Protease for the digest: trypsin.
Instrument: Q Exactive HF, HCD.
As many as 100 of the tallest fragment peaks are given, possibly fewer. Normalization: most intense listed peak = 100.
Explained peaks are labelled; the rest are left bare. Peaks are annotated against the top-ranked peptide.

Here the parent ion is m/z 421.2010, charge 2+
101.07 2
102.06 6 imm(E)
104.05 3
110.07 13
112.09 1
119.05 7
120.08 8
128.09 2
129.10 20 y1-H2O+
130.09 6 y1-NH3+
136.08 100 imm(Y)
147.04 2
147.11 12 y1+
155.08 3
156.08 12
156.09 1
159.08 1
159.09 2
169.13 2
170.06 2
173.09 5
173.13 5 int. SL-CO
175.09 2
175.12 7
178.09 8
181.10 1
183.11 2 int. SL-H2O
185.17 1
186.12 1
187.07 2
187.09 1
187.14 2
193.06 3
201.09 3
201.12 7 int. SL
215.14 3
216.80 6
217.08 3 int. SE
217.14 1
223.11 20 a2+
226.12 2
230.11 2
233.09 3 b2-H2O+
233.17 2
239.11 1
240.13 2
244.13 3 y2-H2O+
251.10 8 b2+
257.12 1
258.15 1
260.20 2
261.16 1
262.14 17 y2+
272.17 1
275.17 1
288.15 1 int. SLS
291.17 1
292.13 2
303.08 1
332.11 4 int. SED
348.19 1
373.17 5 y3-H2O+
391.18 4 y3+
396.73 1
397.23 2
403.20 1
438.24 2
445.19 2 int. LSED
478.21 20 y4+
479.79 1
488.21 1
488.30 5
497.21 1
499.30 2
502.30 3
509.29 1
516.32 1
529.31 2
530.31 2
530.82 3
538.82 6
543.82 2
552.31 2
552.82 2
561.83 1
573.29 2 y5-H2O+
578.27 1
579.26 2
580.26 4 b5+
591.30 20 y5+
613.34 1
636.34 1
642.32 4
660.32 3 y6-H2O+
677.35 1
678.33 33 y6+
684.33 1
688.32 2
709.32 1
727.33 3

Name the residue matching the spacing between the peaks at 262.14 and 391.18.
The gap is 129.04, which matches glutamate (E), residue mass 129.04.

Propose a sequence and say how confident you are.
YSLSEDK
Chance of being right: 0.99

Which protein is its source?
Plexin-A4 (PLXNA4, Q9HCM2), residues 1483 to 1489 (shared; other genes: 3).

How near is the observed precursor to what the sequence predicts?
+1.1 ppm, based on a calculated m/z of 421.2005.

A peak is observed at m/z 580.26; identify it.
The m/z 580.26 peak is b5+, meaning the first 5 residues (YSLSE), charge 1+.

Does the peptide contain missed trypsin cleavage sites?
None were missed.